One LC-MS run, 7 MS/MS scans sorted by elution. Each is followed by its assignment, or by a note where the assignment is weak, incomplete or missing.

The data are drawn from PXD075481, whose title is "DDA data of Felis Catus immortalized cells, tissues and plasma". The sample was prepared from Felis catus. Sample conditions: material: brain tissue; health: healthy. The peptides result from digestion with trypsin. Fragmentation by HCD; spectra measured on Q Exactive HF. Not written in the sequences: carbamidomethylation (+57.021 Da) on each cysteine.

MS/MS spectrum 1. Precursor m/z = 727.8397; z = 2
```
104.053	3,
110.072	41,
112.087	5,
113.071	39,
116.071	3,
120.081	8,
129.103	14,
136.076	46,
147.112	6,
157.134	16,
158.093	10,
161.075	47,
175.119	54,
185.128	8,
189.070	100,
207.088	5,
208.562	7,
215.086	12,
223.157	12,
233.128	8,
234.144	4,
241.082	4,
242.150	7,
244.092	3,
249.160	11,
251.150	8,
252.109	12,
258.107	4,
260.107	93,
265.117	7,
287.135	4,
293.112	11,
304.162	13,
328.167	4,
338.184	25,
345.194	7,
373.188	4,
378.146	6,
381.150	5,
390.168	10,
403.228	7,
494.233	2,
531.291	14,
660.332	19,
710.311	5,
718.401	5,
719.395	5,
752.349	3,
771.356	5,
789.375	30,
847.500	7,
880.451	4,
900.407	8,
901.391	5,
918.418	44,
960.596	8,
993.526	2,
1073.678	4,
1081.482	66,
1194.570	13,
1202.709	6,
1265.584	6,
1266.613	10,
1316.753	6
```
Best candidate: no confident match
Seems to contain ions of: GMALYEEEQVER (2+, m/z 727.34): y1 175.12, b2 189.07, b3 260.11, y2 304.16, b4 373.19, y3 403.23, y4 531.29, y5 660.33, y6 789.38, y7 918.42, y8 1081.48, y9 1194.57

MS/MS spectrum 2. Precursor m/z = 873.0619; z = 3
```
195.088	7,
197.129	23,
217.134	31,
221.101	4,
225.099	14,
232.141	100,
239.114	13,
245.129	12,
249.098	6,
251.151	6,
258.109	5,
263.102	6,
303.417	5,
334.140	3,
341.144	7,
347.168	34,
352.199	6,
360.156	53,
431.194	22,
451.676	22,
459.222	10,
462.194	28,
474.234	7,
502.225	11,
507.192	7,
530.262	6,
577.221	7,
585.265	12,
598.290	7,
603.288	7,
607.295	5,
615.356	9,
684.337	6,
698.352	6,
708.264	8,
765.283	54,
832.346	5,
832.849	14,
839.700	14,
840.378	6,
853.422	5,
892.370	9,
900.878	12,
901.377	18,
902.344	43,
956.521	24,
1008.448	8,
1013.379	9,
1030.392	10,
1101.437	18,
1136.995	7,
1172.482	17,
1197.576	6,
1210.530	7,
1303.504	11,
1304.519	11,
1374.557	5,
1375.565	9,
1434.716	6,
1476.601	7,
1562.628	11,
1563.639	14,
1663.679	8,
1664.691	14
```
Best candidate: none found

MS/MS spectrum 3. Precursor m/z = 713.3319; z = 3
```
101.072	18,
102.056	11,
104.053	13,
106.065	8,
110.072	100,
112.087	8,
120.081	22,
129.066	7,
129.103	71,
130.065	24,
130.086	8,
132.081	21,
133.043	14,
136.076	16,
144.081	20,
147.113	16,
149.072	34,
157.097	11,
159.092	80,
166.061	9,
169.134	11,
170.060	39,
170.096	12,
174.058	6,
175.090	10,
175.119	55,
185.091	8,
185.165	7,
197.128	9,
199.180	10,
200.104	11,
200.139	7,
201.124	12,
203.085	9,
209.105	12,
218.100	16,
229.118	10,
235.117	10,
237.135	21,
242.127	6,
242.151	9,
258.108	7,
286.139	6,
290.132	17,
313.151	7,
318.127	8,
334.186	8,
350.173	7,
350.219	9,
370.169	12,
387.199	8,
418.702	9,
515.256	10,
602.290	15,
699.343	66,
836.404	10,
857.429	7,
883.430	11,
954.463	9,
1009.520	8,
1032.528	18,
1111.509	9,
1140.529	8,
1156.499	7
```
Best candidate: none found

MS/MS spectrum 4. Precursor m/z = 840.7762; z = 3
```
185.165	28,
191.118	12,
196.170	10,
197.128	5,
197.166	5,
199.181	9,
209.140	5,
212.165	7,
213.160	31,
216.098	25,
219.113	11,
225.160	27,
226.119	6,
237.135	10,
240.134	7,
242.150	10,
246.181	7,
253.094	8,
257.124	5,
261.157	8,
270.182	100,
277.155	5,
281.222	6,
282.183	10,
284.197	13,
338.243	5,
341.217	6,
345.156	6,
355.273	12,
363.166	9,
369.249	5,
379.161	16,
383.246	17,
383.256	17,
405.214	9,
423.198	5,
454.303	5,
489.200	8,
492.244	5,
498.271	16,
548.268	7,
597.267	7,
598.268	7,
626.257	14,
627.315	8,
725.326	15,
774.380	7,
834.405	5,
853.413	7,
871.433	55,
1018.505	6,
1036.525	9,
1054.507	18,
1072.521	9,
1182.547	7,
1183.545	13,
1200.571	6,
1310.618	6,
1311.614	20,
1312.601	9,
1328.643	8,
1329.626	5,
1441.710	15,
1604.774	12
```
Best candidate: unassigned

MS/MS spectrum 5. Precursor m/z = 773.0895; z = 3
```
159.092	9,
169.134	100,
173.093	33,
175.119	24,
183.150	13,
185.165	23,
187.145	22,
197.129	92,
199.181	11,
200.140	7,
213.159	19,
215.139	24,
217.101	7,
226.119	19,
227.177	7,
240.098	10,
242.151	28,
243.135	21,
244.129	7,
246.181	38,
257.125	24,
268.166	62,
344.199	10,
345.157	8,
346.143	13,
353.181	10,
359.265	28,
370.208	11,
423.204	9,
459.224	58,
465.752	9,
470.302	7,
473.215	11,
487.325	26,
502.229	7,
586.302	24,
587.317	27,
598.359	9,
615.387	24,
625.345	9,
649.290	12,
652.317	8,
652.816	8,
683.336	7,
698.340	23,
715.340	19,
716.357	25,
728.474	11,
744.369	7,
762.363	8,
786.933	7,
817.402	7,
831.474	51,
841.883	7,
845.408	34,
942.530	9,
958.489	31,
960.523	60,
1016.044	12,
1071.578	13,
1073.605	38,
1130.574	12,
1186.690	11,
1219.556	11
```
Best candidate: unknown

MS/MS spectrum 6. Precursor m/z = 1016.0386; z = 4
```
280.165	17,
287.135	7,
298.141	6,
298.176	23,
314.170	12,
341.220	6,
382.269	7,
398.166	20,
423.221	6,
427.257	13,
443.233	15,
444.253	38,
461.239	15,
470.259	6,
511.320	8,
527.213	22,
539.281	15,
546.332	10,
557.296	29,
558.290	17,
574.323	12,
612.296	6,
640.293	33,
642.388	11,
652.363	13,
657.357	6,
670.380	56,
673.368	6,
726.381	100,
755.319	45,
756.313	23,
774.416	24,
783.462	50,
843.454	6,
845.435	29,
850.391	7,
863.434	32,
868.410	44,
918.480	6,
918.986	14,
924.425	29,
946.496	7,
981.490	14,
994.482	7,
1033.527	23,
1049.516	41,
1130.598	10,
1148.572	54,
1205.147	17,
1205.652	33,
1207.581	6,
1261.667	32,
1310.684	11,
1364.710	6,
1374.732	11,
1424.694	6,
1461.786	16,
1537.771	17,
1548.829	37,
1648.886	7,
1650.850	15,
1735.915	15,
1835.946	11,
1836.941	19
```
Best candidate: no reliable match

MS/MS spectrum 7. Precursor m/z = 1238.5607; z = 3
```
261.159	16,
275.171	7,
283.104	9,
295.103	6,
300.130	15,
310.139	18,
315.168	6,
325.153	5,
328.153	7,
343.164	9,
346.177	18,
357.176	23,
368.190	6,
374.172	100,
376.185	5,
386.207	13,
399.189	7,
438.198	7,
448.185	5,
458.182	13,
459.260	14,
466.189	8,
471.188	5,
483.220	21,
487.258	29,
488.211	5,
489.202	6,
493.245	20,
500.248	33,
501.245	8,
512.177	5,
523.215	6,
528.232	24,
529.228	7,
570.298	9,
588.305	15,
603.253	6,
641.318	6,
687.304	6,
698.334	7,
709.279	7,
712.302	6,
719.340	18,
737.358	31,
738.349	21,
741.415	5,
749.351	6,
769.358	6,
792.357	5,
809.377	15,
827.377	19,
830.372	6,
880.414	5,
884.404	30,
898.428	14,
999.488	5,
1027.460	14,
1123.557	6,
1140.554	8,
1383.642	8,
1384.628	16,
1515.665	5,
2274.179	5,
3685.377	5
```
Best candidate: no peptide assigned